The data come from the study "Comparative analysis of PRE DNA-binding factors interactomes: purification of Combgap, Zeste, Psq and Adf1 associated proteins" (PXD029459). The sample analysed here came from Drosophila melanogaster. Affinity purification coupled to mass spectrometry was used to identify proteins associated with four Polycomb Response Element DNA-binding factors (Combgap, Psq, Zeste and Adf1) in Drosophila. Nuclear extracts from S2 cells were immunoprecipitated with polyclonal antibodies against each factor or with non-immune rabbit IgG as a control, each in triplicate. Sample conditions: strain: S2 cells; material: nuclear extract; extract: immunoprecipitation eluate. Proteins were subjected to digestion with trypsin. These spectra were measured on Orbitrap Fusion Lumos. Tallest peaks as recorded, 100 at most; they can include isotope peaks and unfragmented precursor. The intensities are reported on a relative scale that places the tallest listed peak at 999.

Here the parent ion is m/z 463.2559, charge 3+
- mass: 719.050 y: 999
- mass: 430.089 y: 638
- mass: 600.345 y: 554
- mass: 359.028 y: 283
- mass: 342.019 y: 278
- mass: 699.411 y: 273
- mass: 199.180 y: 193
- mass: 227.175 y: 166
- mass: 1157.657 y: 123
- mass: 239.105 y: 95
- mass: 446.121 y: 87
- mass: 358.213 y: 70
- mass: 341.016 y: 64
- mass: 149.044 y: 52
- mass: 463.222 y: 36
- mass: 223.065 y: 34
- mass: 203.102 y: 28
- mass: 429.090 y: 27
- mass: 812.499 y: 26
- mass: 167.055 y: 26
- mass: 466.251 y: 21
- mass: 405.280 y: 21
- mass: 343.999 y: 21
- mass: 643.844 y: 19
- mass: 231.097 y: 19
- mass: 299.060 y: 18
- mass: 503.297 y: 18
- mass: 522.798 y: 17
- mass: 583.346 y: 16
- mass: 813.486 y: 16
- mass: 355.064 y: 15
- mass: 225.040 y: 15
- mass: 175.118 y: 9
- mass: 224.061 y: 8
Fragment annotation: 175.12 y1; 358.21 y6^2+; 466.25 y8^2+; 522.80 y9^2+; 1157.66 y10; 231.10 b2; 203.10 a2
Peptide candidates:
* TELLTDLRPSSR - very likely
Elemental formula: C58H102N18O21; Explained intensity: 7%